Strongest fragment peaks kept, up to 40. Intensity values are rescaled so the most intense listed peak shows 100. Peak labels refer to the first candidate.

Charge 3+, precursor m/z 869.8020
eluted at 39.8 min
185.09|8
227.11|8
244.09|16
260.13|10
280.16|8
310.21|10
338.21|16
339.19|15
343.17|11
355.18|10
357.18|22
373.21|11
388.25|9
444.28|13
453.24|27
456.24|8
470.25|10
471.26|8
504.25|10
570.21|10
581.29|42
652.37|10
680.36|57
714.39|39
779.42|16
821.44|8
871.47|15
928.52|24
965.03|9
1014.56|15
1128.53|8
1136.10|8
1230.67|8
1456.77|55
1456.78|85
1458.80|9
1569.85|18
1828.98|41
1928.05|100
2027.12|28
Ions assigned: 1928.05 (y19) | 680.36 (b6) | 1456.77 (y14) | 581.29 (b5) | 1828.98 (y18) | 2027.12 (y20) | 453.24 (b4) | 928.52 (y9) | 357.18 (internal IDQ) | 1569.85 (y15) | 244.09 (internal DQ) | 338.21 (b3) | 779.42 (b7) | 871.47 (y17^2) | 373.21 (internal STAL) | 310.21 (a3) | 652.37 (a6) | 388.25 (y4) | 185.09 (internal SP) | 456.24 (y9-17^2) | 1230.67 (y12)
Candidate sequences:
#1 [Gln->pyro-Glu]-QLIDQVVSTALPESKSPEQVSAAVK (confidence 90%)
PTMs: cyclisation to pyroglutamate on the N-terminus; Calculated monoisotopic mass: 2606.3803 Da; Error: +1.5 ppm; Intensity explained: 65%; Backbone bonds with an ion: 11 of 24; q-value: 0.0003; Protein's organism: Cucumis melo; Observed mass: 2606.384 Da; Residues whose order the peaks leave open: Q1-I3, T9-A10, P12-E13, S14-S16, P17-S21, A22-K25

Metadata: Organism(s): Cucumis melo var. momordica. Recorded for this sample: material: phloem sap extracellular vesicles. Peptides were generated by digestion with trypsin. For these measurements the instrument was TripleTOF 5600.